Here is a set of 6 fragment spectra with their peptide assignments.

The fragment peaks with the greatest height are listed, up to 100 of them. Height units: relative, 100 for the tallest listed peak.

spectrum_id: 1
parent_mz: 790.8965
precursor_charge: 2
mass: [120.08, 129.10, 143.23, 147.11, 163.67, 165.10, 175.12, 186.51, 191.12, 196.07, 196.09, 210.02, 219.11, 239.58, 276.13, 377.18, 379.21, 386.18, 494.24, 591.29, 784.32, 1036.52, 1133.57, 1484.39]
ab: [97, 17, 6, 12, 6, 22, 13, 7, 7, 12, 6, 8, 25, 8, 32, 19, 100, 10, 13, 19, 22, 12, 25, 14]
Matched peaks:
- 120.08: imm. F
- 175.12: y(1)+
- 276.13: b(2)+
- 377.18: b(3)+
- 379.21: y(3)+
- 494.24: y(4)+
- 591.29: y(5)+
- 1036.52: y(9)+
- 1133.57: y(10)+
Peptide call: FQTAPPGKYPN[Deamidated]GFR (confidence 0.99)

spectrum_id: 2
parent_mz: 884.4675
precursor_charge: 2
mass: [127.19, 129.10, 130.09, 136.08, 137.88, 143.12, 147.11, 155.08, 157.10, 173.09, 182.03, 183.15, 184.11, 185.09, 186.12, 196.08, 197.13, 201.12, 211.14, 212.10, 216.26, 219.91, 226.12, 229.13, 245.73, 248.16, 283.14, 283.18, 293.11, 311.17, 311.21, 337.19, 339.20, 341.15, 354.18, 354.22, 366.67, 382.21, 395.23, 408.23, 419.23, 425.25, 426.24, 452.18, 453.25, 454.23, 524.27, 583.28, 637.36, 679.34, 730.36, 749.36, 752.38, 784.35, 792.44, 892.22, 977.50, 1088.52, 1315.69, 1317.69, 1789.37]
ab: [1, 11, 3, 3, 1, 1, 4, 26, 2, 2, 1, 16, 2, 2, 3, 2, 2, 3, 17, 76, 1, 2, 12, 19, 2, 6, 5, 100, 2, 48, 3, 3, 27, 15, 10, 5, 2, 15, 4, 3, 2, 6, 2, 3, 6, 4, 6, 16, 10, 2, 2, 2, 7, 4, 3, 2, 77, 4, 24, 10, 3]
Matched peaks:
- 129.10: y(1)-H2O+
- 130.09: y(1)-NH3+
- 147.11: y(1)+
- 212.10: internal PGG
- 226.12: internal APG
- 248.16: y(2)+
- 311.17: internal PGGV
- 339.20: internal PLQ
- 341.15: internal PQD
- 354.18: b(5)+
- 395.23: y(3)+
- 408.23: internal PGGVP
- 425.25: a(6)+
- 453.25: b(6)+
- 524.27: y(4)+
- 583.28: internal PQDLE
- 637.36: y(5)+
- 679.34: internal PLQPQD
- 752.38: y(6)+
- 977.50: y(8)+
- 1088.52: y(9)-NH3+
- 1315.69: y(11)+
Peptide call: AAPGGVPLQPQDLEFTK (confidence 0.99)

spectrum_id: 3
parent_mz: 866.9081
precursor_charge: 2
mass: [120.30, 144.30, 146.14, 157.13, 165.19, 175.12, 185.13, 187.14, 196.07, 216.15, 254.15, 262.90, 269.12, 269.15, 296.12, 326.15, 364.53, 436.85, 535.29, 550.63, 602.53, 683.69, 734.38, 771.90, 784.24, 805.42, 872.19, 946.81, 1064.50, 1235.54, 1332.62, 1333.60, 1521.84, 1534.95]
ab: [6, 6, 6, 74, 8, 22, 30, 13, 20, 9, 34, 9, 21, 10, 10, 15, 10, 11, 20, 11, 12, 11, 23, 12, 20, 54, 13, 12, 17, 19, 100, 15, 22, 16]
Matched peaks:
- 157.13: a(2)+
- 175.12: y(1)+
- 185.13: b(2)+
- 254.15: b(3)-H2O+
- 269.12: internal PGN
- 535.29: y(5)+
- 734.38: y(8)+
- 805.42: y(9)+
- 1064.50: y(12)+
- 1332.62: y(15)+
Peptide call: ALSEPGNGSDAGAASTTAR (confidence 0.90)

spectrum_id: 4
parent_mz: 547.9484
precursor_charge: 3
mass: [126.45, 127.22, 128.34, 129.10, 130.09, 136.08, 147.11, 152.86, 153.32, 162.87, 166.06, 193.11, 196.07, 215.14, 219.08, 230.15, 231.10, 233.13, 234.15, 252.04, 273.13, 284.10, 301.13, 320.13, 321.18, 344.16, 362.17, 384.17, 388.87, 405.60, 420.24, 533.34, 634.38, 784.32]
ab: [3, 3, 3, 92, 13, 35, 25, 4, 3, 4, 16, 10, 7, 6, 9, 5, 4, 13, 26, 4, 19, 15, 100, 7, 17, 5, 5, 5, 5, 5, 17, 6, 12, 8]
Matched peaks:
- 129.10: y(1)-H2O+
- 130.09: y(1)-NH3+
- 136.08: imm. Y
- 147.11: y(1)+
- 215.14: internal TI
- 219.08: internal M[Oxidation]A
- 230.15: internal TK
- 234.15: y(2)+
- 273.13: a(2)+
- 301.13: b(2)+
- 320.13: internal M[Oxidation]AT
- 321.18: y(3)+
- 344.16: internal PYT-H2O
- 362.17: internal PYT
- 420.24: y(4)+
- 533.34: y(5)+
- 634.38: y(6)+
Peptide call: YHM[Oxidation]ATKPYTIVSSK (confidence 0.98)

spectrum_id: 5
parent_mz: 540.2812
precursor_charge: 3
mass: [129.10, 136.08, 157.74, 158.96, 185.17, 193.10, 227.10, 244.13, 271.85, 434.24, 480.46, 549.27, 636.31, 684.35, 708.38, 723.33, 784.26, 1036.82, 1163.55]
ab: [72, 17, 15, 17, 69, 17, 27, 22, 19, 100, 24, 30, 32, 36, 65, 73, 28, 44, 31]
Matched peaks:
- 185.17: a(2)+
- 227.10: internal PE
- 244.13: internal DK
- 434.24: y(4)+
- 549.27: y(5)+
- 636.31: y(6)+
- 723.33: y(7)+
- 1163.55: y(11)+
Peptide call: VLDKPETLSSDASTR (confidence 0.90)

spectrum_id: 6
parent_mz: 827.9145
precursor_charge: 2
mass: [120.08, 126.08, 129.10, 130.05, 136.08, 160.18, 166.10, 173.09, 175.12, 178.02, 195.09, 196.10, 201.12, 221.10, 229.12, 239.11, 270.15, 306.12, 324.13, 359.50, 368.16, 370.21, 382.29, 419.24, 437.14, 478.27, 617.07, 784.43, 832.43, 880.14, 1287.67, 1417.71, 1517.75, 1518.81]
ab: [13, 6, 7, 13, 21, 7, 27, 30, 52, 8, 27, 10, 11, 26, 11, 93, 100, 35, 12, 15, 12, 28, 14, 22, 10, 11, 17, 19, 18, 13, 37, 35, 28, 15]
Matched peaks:
- 175.12: y(1)+
- 221.10: b(2)-H2O+
- 239.11: b(2)+
- 368.16: b(3)+
- 419.24: y(3)+
- 832.43: y(7)+
- 1287.67: y(11)+
- 1517.75: y(13)+
Peptide call: HTEINLDNAVEMIR (confidence 0.90)

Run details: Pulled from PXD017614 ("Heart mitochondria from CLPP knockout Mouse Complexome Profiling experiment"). Species: Mus musculus. The digest was prepared with trypsin. MS/MS acquired on Q Exactive. Multiply charged fragments may be listed at their singly charged m/z, since the data were charge-deconvoluted.